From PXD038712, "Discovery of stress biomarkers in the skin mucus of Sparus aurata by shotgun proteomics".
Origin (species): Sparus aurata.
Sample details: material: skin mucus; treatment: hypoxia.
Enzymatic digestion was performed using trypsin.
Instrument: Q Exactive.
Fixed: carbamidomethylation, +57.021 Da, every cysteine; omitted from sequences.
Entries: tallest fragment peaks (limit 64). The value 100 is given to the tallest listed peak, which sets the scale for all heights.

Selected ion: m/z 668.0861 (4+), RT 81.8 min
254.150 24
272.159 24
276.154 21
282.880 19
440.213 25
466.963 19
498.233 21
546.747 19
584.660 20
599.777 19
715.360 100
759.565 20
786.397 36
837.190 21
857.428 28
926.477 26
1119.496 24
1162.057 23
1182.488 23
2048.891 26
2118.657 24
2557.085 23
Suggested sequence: IASPKVCGYVHAEAKDLDNVPEEK
Match probability: 60%
Next best: other 40%
Explained peaks: 254.150 -> b3-H2O | 272.159 -> b3 | 276.154 -> y2 | 440.213 -> int. NVPE | 715.360 -> y6